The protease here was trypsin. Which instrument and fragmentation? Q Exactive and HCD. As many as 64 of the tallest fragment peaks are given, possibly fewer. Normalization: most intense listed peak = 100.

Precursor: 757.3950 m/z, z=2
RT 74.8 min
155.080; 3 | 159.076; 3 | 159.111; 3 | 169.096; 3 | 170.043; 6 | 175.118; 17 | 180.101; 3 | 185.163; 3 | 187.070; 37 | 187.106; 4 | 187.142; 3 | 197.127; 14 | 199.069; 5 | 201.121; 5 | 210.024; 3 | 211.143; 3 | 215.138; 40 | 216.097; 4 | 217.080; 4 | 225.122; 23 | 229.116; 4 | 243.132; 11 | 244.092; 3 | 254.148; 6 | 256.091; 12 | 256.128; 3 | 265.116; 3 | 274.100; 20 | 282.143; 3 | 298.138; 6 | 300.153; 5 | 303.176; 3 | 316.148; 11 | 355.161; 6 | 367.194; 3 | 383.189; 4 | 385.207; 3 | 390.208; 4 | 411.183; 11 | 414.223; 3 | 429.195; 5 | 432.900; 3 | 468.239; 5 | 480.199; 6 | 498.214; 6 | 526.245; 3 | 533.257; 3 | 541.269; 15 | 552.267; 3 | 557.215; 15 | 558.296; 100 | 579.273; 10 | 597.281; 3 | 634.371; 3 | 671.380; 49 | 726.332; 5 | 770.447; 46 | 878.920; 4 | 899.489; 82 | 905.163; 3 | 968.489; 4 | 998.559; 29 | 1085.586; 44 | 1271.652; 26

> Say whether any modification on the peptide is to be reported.
No, nothing to report.

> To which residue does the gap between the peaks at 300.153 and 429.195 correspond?
The residue matching the gap of 129.042 is glutamate (E), residue mass 129.043.

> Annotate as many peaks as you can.
y1 (175.118), y2 (303.176), y3 (390.208), y5 (558.296), y6 (671.380), y7 (770.447), y8 (899.489), y9 (998.559), y10 (1085.586), y12 (1271.652), b2 (243.132), b3 (300.153), b4 (429.195), y5-NH3 (541.269), b2-H2O (225.122), b3-H2O (282.143), b4-H2O (411.183), b5-H2O (498.214), b6-H2O (597.281), b7-H2O (726.332), a2 (215.138), int AS (159.076), int SV-CO (159.111), int PA (169.096), int GE (187.070), int SV (187.106), int ES-H2O (199.069), int VE-CO (201.121), int LP (211.143), int SQ (216.097), int ES (217.080), int VE (229.116), int GES-H2O (256.091), int PAS (256.128), int GES (274.100), int ESV-H2O (298.138), int ESV (316.148)

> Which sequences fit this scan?
ELGESVEVLPASQR
P(correct): 99%
Also possible: n/a

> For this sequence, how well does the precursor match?
The error is -1.9 ppm, given a calculated m/z of 757.3965.

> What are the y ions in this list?
y1, y2, y3, y5, y6, y7, y8, y9, y10 and y12.